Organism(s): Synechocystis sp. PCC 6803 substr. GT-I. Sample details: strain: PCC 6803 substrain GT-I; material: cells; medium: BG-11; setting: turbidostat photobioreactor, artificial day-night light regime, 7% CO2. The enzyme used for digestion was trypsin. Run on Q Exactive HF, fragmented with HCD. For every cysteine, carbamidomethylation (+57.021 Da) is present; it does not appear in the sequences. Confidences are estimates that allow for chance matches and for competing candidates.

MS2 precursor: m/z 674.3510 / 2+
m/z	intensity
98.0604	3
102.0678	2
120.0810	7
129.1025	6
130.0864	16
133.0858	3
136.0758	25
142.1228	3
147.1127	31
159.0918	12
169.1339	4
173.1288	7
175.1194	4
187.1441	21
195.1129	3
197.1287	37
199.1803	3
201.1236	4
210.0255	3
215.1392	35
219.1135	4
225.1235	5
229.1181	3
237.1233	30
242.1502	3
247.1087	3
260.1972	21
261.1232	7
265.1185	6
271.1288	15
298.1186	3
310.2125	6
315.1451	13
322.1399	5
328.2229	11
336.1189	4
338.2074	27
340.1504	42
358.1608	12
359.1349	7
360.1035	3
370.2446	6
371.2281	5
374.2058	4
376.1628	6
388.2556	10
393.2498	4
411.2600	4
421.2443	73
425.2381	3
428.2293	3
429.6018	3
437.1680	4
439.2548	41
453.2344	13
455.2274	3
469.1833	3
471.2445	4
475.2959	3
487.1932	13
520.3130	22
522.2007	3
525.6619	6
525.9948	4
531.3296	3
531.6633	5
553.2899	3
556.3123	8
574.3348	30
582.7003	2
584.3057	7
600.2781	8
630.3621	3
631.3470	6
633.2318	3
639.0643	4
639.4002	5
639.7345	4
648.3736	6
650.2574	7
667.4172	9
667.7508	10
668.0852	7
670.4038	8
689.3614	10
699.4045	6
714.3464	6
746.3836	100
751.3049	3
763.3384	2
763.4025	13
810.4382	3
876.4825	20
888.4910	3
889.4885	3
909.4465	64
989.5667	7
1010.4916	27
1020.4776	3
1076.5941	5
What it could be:
1. [Gln->pyro-Glu]-QILTYGDWQIK (confidence 0.99)
Error: +0.3 ppm
Matched intensity: 66%
Bonds covered: 9 of 10
Protein: Squalene-hopene-cyclase (shc, P73914)
Observed mass: 1346.687 Da
Peaks accounted for: y1-H2O = 129.1025, y1-NH3 = 130.0864, immonium Y = 136.0758, y1 = 147.1127, immonium W = 159.0918, int LT-CO = 187.1441, a2 = 197.1287, int LT = 215.1392, b2 = 225.1235, int TY-CO = 237.1233, int QI = 242.1502, int TY-H2O = 247.1087, y2 = 260.1972, int TY = 265.1185, a3 = 310.2125, int WQ = 315.1451, int TYG = 322.1399, int ILT = 328.2229, int YGD = 336.1189, b3 = 338.2074, int GDW = 359.1349, y3-H2O = 370.2446, y3-NH3 = 371.2281, y3 = 388.2556, a4 = 411.2600, b4-H2O = 421.2443, int WQI = 428.2293, int TYGD = 437.1680, b4 = 439.2548, y7^2 = 455.2274, int GDWQ = 487.1932, int YGDW = 522.2007, y9-H2O^2 = 553.2899, y4 = 574.3348, b5-H2O = 584.3057, y5 = 689.3614, y6 = 746.3836, y7 = 909.4465, y8 = 1010.4916